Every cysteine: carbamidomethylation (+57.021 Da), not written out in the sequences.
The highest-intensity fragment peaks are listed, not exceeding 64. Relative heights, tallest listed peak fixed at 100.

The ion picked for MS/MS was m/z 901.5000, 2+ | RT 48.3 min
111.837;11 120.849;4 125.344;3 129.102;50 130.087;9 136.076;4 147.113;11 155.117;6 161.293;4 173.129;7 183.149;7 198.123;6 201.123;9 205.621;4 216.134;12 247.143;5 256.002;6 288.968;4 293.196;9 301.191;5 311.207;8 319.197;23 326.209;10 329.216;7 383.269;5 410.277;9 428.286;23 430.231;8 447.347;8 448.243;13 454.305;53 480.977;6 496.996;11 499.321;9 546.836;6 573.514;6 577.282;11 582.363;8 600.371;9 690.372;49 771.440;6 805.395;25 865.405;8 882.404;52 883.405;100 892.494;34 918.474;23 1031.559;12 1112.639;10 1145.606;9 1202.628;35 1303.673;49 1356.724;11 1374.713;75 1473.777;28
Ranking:
#1 KSLVATGNLLDLEETAK - 99%
Modifications: none
Molecular formula: C78H136N20O28
Calculated monoisotopic mass: 1800.9833 Da
Precursor mass error: +1.2 ppm
Bonds covered: 14 of 16
Protein: Low density lipoprotein receptor adapter protein 1 (LDLRAP1, Q5SW96)
Location: 204-220
Protein's organism: Homo sapiens
Assignments:
- y1-H2O, 129.102
- y1-NH3, 130.087
- y1, 147.113
- b2-H2O, 198.123
- y2-NH3, 201.123
- b2, 216.134
- y3-H2O, 301.191
- b3-H2O, 311.207
- y3, 319.197
- b3, 329.216
- b4-H2O, 410.277
- b4, 428.286
- y4-H2O, 430.231
- y4, 448.243
- b5, 499.321
- y5, 577.282
- b6-H2O, 582.363
- b6, 600.371
- y6, 690.372
- b8, 771.440
- y7, 805.395
- prec-H2O++, 892.494
- y8, 918.474
- y9, 1031.559
- b11, 1112.639
- y10, 1145.606
- y11, 1202.628
- y12, 1303.673
- y13, 1374.713
- y14, 1473.777

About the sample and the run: Organism of origin: Homo sapiens. Peptide fragmentation: HCD.